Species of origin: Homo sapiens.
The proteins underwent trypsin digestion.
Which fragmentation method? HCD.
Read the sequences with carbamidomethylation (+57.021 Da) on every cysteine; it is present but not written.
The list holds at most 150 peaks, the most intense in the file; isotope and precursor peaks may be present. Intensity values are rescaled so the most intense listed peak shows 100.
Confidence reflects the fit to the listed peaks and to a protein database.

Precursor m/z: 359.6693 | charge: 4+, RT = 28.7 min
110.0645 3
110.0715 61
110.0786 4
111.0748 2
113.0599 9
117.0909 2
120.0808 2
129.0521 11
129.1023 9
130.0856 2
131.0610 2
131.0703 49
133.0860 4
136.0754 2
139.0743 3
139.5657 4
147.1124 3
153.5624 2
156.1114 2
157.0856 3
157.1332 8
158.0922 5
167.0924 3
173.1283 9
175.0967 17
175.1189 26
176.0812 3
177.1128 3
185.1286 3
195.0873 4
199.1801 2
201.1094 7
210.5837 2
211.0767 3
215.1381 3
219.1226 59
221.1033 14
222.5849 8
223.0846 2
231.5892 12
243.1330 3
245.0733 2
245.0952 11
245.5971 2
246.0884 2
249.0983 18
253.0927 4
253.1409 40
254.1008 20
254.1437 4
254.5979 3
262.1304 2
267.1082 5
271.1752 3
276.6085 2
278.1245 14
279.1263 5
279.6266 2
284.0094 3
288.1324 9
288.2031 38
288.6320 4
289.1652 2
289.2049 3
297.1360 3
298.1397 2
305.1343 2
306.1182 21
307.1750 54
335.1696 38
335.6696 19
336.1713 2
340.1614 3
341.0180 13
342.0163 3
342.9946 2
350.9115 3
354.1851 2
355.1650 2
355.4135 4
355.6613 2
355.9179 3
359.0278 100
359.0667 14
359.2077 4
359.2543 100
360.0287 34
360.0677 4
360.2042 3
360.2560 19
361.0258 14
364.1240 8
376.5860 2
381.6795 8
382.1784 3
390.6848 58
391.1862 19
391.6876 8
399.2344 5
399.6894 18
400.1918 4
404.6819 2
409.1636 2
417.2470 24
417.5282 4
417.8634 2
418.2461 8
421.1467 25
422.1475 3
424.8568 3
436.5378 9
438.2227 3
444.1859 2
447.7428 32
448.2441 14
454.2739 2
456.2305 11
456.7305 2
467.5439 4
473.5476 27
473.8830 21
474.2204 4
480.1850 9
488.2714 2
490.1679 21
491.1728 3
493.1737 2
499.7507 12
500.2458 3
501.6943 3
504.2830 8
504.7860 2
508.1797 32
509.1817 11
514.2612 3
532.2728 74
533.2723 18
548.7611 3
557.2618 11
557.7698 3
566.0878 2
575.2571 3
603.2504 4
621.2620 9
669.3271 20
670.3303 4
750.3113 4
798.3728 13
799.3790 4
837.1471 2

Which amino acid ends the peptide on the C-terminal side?
Arginine (R).

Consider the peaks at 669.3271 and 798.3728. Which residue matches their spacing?
Peak-to-peak difference 129.0457; matches glutamate (E), residue mass 129.0426.

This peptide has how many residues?
The peptide has 12 residues.

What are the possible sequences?
QGHDSLEHDELR (very high, 99%)

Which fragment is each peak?
175.1189 (y1); 288.2031 (y2); 417.2470 (y3); 532.2728 (y4); 669.3271 (y5); 335.1696 (y5++); 798.3728 (y6); 399.6894 (y6++); 456.2305 (y7++); 499.7507 (y8++); 557.2618 (y9++); 417.5282 (y10+++); 436.5378 (y11+++); 271.1752 (y2-NH3); 399.2344 (y3-H2O); 514.2612 (y4-H2O); 390.6848 (y6-H2O++); 305.1343 (b3-H2O); 306.1182 (b3-NH3); 153.5624 (b3-NH3++); 421.1467 (b4-NH3); 210.5837 (b4-H2O++); 211.0767 (b4-NH3++); 508.1797 (b5-NH3); 254.1008 (b5-H2O++); 621.2620 (b6-NH3); 750.3113 (b7-NH3); 444.1859 (b8-NH3++); 501.6943 (b9-NH3++); 158.0922 (a2); 355.1650 (precursor-H2O++++); 355.4135 (precursor-NH3++++); 167.0924 (int(GH-CO)); 195.0873 (int(GH)); 215.1381 (int(LE-CO)); 243.1330 (int(LE)); 249.0983 (int(EH-H2O)); 253.0927 (int(HD)); 267.1082 (int(EH)); 110.0715 (immonium H); 111.0748 (immonium H M+1); 289.2049 (y2 M+1); 335.6696 (y5++ M+1); 336.1713 (y5++ M+2); 355.6613 (precursor-NH3++++ M+1); 391.1862 (y6-H2O++ M+1); 391.6876 (y6-H2O++ M+2); 400.1918 (y6++ M+1); 417.8634 (y10+++ M+1); 418.2461 (y3 M+1); 422.1475 (b4-NH3 M+1); 456.7305 (y7++ M+1); 509.1817 (b5-NH3 M+1); 533.2723 (y4 M+1); 670.3303 (y5 M+1); 799.3790 (y6 M+1)

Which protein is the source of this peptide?
Transcription initiation factor TFIID subunit 7 (TAF7, Q15545), residues 209 to 220.

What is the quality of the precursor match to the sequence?
The calculated m/z equals 359.6695; accordingly, the error equals -0.5 ppm.

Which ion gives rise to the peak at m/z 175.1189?
m/z 175.1189 is identified as y1, representing the last residue (R), charge 1+.